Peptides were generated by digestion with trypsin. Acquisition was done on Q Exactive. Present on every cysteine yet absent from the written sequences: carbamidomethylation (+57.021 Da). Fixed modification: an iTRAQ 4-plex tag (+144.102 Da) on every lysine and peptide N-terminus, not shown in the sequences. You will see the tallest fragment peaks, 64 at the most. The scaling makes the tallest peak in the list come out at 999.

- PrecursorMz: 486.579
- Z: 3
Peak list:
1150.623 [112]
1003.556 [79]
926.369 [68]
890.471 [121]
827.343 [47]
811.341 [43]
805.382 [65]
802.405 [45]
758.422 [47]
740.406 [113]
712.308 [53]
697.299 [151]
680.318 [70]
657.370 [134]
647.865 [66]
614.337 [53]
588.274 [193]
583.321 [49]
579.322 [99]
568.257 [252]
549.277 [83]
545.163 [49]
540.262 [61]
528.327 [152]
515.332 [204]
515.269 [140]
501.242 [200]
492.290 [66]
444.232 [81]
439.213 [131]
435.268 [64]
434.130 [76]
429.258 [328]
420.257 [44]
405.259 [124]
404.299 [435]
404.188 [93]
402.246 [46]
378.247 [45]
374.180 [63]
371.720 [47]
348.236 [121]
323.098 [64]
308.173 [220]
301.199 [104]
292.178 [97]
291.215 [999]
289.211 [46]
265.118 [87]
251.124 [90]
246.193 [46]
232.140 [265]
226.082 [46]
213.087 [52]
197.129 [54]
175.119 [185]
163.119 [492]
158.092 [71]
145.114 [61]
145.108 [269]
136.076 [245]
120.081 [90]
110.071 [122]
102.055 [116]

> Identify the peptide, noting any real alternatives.
YMEENDQLK
Match probability: 99%
Other possibilities: none in contention

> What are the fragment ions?
291.22 is y1, 404.30 is y2, 890.47 is y6, 308.17 is b1, 439.21 is b2, 568.26 is b3, 697.30 is b4, 811.34 is b5, 926.37 is b6, 515.33 is y3-NH3, 540.26 is a3, 102.06 is imm E, 136.08 is imm Y, 145.11 is tag ion

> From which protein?
B-cell receptor-associated protein 31 (Bcap31, Q61335), residues 150 to 158.

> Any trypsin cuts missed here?
Missed cleavages: none.